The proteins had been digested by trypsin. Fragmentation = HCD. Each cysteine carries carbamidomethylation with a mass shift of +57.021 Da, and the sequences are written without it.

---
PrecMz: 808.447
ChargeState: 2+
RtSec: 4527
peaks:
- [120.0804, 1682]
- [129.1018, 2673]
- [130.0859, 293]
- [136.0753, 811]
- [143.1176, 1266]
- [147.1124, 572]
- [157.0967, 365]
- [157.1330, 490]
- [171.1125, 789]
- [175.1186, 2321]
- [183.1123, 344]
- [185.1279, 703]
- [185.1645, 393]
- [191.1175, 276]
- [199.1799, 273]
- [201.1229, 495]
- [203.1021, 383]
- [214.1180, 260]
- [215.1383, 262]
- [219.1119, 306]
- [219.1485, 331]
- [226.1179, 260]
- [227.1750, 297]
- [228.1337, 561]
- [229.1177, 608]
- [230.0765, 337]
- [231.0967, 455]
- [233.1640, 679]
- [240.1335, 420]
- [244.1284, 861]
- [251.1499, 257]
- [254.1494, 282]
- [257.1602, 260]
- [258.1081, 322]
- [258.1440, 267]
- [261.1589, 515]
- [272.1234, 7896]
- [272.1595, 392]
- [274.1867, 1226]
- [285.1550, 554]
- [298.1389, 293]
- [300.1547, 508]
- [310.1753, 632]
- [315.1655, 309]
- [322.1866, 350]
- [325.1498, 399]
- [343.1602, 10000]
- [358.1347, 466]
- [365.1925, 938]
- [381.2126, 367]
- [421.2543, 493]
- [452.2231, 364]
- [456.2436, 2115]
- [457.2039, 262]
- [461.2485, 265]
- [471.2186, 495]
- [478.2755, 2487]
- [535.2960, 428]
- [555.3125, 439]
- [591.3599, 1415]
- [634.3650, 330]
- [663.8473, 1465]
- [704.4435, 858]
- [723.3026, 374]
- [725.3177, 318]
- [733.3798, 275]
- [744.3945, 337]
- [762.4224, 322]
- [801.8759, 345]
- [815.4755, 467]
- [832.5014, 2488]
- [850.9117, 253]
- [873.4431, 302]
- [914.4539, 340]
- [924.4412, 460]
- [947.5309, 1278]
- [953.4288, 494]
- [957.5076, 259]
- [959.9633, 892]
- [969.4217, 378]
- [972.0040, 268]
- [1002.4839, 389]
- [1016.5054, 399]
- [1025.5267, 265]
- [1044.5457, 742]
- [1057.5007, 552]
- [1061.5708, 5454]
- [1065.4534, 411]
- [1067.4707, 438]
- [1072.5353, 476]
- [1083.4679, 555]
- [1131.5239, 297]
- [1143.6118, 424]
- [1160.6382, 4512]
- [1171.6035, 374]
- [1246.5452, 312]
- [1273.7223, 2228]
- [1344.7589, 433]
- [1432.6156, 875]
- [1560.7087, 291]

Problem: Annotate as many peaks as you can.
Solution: {"y(1)": 175.1186, "y(2)": 274.1867, "y(3)": 421.2543, "y(4)": 478.2755, "y(5)": 591.3599, "y(6)": 704.4435, "y(7)": 832.5014, "y(8)": 947.5309, "y(9)": 1061.5708, "y(10)": 1160.6382, "y(11)": 1273.7223, "y(12)": 1344.7589, "b(2)": 272.1234, "b(3)": 343.1602, "b(4)": 456.2436, "b(5)": 555.3125, "b(9)": 1025.5267, "y(2)-NH3": 257.1602, "y(4)-NH3": 461.2485, "y(7)-NH3": 815.4755, "y(9)-NH3": 1044.5457, "y(10)-NH3": 1143.6118, "b(3)-H2O": 325.1498, "a(2)": 244.1284, "a(3)": 315.1655, "int. LG-CO": 143.1176, "int. LA-CO": 157.1330, "int. LG": 171.1125, "int. LA": 185.1279, "int. LL-CO": 199.1799, "int. VN": 214.1180, "int. LL": 227.1750, "int. ND": 230.0765, "int. NDQ": 358.1347, "int. VNDQ": 457.2039, "int. NDQL": 471.2186, "imm(F)": 120.0804}

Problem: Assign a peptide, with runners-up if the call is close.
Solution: [Carbamyl]-DLALVNDQLLGFVR
How sure: almost certain

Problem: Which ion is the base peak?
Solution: The ion at m/z 343.1602 is b(3), corresponding to the first 3 residues (DLA), charge 1+.

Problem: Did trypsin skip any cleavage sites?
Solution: Zero missed sites.

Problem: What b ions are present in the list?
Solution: b2, b3, b4, b5 and b9.